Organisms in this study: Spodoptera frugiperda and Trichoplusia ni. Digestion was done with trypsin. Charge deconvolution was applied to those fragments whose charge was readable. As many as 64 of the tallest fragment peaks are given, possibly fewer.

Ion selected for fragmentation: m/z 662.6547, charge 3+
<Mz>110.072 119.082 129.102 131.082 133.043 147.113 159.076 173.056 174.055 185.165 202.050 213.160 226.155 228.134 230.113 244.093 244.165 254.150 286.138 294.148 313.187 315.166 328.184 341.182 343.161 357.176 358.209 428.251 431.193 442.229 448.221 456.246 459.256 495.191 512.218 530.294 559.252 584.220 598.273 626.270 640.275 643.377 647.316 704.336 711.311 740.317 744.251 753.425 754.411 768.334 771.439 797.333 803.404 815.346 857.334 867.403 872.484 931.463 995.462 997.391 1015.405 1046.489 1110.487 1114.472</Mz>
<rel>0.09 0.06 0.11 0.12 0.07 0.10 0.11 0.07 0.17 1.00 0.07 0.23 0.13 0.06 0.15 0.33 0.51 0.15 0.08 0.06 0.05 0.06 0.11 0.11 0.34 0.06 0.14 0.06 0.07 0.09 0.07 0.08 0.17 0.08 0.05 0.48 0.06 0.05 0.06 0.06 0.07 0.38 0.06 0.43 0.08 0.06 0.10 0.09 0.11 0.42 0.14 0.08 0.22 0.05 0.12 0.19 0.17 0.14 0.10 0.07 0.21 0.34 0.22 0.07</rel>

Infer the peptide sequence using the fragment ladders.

With a charge of 3+, the precursor at m/z 662.6547 amounts to 1984.942 Da as a neutral molecule.

y series read C-terminus first; origin at water plus a proton (19.018):
y1 147.113: +128.095 = K
y2 244.165: +97.052 = P
y3 358.209: +114.044 = N
y4 459.256: +101.047 = T
y5 530.294: +71.038 = A
y6 643.377: +113.083 = L/I
y7 771.439: +128.062 = Q
y8 872.484: +101.045 = T
Interval from the last y ion to the full peptide (MH+): 1113.47 = an unassigned stretch

b ladder, read from the N-terminal end, beginning with a proton (1.007):
b2 159.076: +158.069 = a gap, perhaps A + S, or G + T
b(n) 626.270: +467.194 = an unassigned stretch
b(n) 740.317: +114.047 = N
b(n) 797.333: +57.016 = G
b(n) 1015.405: +218.072 = a gap, perhaps A + M(+15.99), or M + S
b(n) 1114.472: +99.067 = V

Putting the steps together: [158.069 Da][467.194 Da]NG[218.072 Da]VTQLATNPK. This is not a full sequence. Mass does not tell L from I, so L stands for either.

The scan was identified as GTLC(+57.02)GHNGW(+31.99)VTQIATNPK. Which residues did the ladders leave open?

The gap of 158.069 is GT, calculated 158.069.
The gap of 467.194 is LC(+57.02)GH, calculated 467.195.
The gap of 218.072 is W(+31.99), calculated 218.069.
Total: 1984.943 Da calculated, 1984.942 Da from the precursor.

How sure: 0.90
Peaks accounted for: y1 (147.113), y2 (244.165), y3 (358.209), y4 (459.256), y5 (530.294), y6 (643.377), y7 (771.439), y8 (872.484), b2 (159.076), b6 (626.270), b7 (740.317), b8 (797.333), b9 (1015.405), b10 (1114.472), y1-18 (129.102), y2-18 (226.155), y3-17 (341.182), y4-17 (442.229), y6-18^2 (313.187), y7-18 (753.425), y7-17 (754.411), b3-18 (254.150), b9-18 (997.391), a2 (131.082), a6 (598.273), imm(H) (110.072), imm(C(cam)) (133.043)